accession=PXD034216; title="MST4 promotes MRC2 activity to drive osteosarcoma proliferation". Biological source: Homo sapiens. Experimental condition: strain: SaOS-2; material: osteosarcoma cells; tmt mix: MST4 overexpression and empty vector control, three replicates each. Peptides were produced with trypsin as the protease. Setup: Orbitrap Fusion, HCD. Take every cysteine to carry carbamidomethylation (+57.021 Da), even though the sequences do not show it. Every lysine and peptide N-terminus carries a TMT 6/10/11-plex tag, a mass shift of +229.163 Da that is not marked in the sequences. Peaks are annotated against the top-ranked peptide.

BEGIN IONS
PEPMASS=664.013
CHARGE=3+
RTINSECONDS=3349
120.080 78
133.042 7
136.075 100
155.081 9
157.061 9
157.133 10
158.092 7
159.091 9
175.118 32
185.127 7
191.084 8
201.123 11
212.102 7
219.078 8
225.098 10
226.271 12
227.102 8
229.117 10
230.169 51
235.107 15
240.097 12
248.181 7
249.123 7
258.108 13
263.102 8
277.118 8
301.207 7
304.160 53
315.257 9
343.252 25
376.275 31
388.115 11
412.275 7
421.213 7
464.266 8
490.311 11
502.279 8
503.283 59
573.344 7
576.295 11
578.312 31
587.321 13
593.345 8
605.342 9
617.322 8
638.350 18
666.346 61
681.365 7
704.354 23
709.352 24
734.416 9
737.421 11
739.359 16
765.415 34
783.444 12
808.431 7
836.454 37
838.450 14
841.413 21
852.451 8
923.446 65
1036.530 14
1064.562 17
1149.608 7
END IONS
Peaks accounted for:
175.118,y1
304.160,y2
617.322,y5
704.354,y6
841.413,y7
421.213,y7^2
301.207,b1
464.266,b2
578.312,b3
709.352,b4
923.446,b6
1036.530,b7
1149.608,b8
158.092,y1-NH3
136.075,immonium Y
230.169,tag ion
What it could be:
1. AYNMVDIIHSVVDER [99%]
Molecular formula: C84[13C]4H141N22[15N]O27S; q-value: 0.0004; Neutral mass: 1989.017 Da